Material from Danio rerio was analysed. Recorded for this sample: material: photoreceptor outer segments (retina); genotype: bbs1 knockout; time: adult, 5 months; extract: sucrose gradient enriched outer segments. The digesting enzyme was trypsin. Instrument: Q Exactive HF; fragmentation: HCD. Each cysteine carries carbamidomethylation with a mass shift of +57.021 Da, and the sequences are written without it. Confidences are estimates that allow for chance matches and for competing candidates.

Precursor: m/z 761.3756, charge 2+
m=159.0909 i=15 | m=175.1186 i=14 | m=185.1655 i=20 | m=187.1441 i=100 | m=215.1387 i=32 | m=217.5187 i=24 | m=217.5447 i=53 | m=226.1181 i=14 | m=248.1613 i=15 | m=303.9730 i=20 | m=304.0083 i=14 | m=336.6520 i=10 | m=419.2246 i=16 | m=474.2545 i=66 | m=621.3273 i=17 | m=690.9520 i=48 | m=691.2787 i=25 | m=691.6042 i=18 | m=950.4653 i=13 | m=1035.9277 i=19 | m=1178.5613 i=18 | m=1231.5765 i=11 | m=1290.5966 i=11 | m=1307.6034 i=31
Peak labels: 248.1613: y2, 474.2545: y4, 621.3273: y5, 950.4653: y8, 1178.5613: y10, 1307.6034: y11, 215.1387: b2, 1290.5966: y11-NH3, 187.1441: a2
Putative IDs: {"TIEDLNNTFPETK": 0.99}
Mods: none
Elemental formula: C66H104N16O25
Monoisotopic mass: 1520.7359 Da
Error: +0.5 ppm
Intensity explained: 49%
Backbone bonds with an ion: 6 of 12
Protein match: ATP synthase subunit d, mitochondrial (atp5pd, Q6PC77)
Protein positions: 132-144
Taxon: Danio rerio
Neutral mass: 1520.737 Da
Specificity: one end was not made by the enzyme